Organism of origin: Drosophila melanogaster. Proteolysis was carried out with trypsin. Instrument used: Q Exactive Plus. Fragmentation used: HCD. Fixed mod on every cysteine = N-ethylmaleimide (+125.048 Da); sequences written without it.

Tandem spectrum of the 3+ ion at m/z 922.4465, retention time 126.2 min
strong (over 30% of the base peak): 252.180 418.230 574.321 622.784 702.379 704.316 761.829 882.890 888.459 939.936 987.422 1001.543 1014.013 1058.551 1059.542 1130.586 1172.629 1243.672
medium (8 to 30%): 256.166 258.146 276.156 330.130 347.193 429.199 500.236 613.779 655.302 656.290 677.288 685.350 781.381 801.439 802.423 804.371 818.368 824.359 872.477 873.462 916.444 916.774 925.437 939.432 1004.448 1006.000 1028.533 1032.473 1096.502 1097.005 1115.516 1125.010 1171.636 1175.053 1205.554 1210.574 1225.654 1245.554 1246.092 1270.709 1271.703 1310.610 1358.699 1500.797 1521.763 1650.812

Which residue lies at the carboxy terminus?
K = lysine.

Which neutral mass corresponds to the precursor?
Applying (m/z − 1.00728) × 3 yields 2764.318 Da.

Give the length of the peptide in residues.
Residues: 22.

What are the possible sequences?
FRDEEFYKEYDIELWQGVAAEK
Confidence: 0.99

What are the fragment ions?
{"y2": 276.156, "y3": 347.193, "y4": 418.230, "y6": 574.321, "y7": 702.379, "y8": 888.459, "y9": 1001.543, "y10": 1130.586, "y11": 1243.672, "y12": 1358.699, "y13": 1521.763, "y14": 1650.812, "b5": 677.288, "b6": 824.359, "b7": 987.422, "b8": 1115.516, "b9^2": 622.784, "b10^2": 704.316, "b11^2": 761.829, "b12^2": 818.368, "b13^2": 882.890, "b14^2": 939.432, "b15^2": 1032.473, "b16^2": 1096.502, "b17^2": 1125.010, "y2-18": 258.146, "y7-17": 685.350, "y11-18": 1225.654, "b9-18^2": 613.779, "p-18^3": 916.444, "p-17^3": 916.774, "b14^2 M+1": 939.936, "b16^2 M+1": 1097.005}